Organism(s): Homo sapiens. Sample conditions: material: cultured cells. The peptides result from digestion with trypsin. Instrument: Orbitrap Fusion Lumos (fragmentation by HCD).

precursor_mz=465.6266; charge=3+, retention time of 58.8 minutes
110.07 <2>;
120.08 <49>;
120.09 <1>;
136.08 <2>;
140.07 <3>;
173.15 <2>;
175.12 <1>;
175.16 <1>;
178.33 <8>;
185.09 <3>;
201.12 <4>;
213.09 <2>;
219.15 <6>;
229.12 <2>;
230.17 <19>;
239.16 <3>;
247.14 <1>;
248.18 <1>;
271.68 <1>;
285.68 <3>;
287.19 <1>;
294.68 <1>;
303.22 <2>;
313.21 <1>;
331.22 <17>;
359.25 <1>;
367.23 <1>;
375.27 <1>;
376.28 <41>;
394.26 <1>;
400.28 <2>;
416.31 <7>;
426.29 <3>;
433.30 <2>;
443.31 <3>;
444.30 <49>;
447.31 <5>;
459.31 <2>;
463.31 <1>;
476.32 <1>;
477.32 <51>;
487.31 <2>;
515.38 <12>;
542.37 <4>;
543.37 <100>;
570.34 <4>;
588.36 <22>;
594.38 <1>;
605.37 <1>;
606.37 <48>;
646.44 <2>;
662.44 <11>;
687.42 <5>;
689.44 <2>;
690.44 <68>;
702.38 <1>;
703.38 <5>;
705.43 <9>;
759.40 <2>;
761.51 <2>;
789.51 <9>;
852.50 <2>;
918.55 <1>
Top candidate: [TMT6plex]-TLVFVETK[TMT6plex] (prob. 65%); else [TMT6plex]-TIVFVETK[TMT6plex] (prob. 35%)
These differ only by I and L, which have the same mass.
Neutral mass: 1393.858 Da
Assignments under the best match: y1+ 376.28, y2+ 477.32, y2++ 239.16, y3+ 606.37, y4+ 705.43, y5+ 852.50, b1+ 331.22, b2+ 444.30, b3+ 543.37, b4+ 690.44, b5+ 789.51, b6+ 918.55, y1-NH3+ 359.25, y2-H2O+ 459.31, y3-H2O+ 588.36, y3-H2O++ 294.68, y4-H2O+ 687.42, b2-H2O+ 426.29, a1+ 303.22, a2+ 416.31, a3+ 515.38, a4+ 662.44, a5+ 761.51, internal-VE-CO 201.12, internal-VF-CO 219.15, internal-VE 229.12, internal-VF 247.14, immonium F 120.08, intact tag 230.17